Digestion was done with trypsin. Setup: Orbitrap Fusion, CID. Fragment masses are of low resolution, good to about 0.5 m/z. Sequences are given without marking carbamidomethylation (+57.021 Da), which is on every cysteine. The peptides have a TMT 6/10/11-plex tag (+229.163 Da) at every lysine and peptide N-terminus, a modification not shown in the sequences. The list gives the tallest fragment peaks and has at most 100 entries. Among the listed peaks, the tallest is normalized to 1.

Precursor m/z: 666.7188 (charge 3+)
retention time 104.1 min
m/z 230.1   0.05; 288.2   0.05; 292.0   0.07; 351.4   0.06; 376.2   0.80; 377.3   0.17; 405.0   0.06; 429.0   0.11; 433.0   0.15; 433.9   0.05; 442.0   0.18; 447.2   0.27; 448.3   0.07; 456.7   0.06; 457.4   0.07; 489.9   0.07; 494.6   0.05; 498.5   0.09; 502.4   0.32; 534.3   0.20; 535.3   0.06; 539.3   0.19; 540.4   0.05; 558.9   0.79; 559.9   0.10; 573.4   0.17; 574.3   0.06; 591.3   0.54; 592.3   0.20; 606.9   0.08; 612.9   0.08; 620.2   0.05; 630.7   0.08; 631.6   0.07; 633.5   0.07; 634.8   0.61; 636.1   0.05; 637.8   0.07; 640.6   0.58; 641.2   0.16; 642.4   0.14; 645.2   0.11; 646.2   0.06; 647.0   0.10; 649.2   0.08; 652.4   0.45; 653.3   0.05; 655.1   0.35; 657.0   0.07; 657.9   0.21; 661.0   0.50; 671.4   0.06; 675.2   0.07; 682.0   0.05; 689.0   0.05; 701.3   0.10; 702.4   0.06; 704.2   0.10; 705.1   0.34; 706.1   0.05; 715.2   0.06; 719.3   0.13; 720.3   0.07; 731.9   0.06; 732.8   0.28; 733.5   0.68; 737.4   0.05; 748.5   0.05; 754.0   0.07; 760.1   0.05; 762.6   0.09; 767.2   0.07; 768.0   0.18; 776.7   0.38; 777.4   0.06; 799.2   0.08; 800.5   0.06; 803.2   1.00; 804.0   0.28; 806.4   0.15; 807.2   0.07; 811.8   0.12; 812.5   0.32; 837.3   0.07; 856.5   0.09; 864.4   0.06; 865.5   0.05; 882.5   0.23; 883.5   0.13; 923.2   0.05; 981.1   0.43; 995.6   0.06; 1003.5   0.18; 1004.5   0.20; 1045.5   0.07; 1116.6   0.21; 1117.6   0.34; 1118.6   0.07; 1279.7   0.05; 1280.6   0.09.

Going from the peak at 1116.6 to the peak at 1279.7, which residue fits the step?
The two peaks differ by 163.1; this matches tyrosine (Y), residue mass 163.1.

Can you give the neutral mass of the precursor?
Applying (m/z − 1.00728) × 3 yields 1997.135 Da.

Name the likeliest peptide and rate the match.
VLTQQGFIYQGSAK (confidence 0.99)

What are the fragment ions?
376.2 -> y1+, 558.9 -> b8++, 640.6 -> b9++, 591.3 -> y4+, 661.0 -> prec-H2O+++, 776.7 -> b12++, 502.4 -> b7++, 732.8 -> b11++, 447.2 -> y2+, 882.5 -> y6+, 1116.6 -> b8+, 592.3 -> y4+ M+1, 534.3 -> y3+, 442.0 -> y6++, 1003.5 -> b7+, 377.3 -> y1+ M+1, 573.4 -> y4-H2O+, 719.3 -> y5+, 883.5 -> y6+ M+1, 811.8 -> b13++, 704.2 -> b10++, 701.3 -> y5-H2O+, 856.5 -> b6+, 498.5 -> y7++, 720.3 -> y5+ M+1, 448.3 -> y2+ M+1, 535.3 -> y3+ M+1, 864.4 -> y6-H2O+, 995.6 -> y7+, 671.4 -> b4+, 1279.7 -> b9+

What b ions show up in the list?
b4, b6, b7, b8, b9, b10, b11, b12 and b13.

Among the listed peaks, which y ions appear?
y1, y2, y3, y4, y5, y6 and y7.

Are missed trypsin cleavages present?
No missed cleavages.